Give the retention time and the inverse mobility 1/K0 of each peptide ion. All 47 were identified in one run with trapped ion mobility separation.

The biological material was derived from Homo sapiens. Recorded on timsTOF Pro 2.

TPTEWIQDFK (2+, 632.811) RT 46.4 min; 1/K0 = 0.937
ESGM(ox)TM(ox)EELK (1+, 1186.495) RT 25.6 min; 1/K0 = 1.263
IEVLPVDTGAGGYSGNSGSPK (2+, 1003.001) RT 38.9 min; 1/K0 = 1.147
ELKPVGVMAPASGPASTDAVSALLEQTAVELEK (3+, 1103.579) RT 82.6 min; 1/K0 = 1.150
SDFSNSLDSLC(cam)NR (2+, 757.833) RT 34.7 min; 1/K0 = 1.019
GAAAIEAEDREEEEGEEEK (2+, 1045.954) RT 9.4 min; 1/K0 = 1.205
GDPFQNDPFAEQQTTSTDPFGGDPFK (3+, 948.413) RT 72.9 min; 1/K0 = 0.970
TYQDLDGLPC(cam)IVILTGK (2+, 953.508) RT 77.0 min; 1/K0 = 1.171
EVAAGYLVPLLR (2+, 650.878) RT 65.9 min; 1/K0 = 0.963
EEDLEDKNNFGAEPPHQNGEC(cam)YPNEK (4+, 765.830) RT 19.2 min; 1/K0 = 1.000
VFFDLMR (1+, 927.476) RT 54.9 min; 1/K0 = 1.191
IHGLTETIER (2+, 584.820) RT 13.3 min; 1/K0 = 0.931
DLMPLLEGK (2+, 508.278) RT 53.8 min; 1/K0 = 0.832
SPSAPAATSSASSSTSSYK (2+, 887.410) RT 7.8 min; 1/K0 = 1.101
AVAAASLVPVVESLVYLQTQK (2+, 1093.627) RT 85.3 min; 1/K0 = 1.299
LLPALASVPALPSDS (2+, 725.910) RT 75.4 min; 1/K0 = 1.016
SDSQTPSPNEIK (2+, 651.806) RT 8.9 min; 1/K0 = 0.928
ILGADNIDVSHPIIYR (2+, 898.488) RT 47.2 min; 1/K0 = 1.147
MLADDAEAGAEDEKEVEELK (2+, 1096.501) RT 35.3 min; 1/K0 = 1.291
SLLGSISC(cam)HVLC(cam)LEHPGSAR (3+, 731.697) RT 53.8 min; 1/K0 = 0.992
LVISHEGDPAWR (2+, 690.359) RT 21.6 min; 1/K0 = 1.002
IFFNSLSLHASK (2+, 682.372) RT 39.2 min; 1/K0 = 1.027
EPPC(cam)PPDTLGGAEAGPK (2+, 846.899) RT 23.9 min; 1/K0 = 1.079
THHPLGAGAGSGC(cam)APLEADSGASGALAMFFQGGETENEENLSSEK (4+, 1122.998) RT 64.6 min; 1/K0 = 0.941
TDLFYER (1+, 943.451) RT 23.2 min; 1/K0 = 1.278
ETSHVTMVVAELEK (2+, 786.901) RT 33.8 min; 1/K0 = 1.054
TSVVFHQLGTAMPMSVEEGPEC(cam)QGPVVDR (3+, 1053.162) RT 55.5 min; 1/K0 = 1.077
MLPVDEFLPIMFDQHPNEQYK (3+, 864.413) RT 81.0 min; 1/K0 = 0.985
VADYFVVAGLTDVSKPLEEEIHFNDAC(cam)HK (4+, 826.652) RT 75.6 min; 1/K0 = 1.016
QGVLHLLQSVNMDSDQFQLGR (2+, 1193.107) RT 67.0 min; 1/K0 = 1.304
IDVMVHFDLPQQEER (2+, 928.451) RT 52.3 min; 1/K0 = 1.131
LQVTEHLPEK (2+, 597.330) RT 13.8 min; 1/K0 = 0.932
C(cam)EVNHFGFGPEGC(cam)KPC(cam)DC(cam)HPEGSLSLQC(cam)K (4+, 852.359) RT 30.9 min; 1/K0 = 0.975
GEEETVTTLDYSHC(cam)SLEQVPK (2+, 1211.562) RT 38.0 min; 1/K0 = 1.344
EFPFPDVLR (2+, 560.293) RT 66.2 min; 1/K0 = 0.891
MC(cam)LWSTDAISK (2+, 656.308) RT 43.1 min; 1/K0 = 0.973
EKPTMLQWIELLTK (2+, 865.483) RT 81.1 min; 1/K0 = 1.106
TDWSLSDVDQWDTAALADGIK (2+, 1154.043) RT 78.7 min; 1/K0 = 1.265
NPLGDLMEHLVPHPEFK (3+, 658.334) RT 76.7 min; 1/K0 = 0.883
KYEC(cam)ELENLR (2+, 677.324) RT 16.3 min; 1/K0 = 1.005
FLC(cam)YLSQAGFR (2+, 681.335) RT 51.0 min; 1/K0 = 0.982
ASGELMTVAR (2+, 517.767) RT 15.2 min; 1/K0 = 0.828
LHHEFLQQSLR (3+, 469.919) RT 11.9 min; 1/K0 = 0.815
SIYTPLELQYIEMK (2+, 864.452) RT 68.9 min; 1/K0 = 1.115
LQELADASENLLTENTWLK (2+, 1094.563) RT 73.9 min; 1/K0 = 1.271
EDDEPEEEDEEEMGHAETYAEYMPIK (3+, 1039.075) RT 54.0 min; 1/K0 = 1.048
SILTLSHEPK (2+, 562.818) RT 15.6 min; 1/K0 = 0.932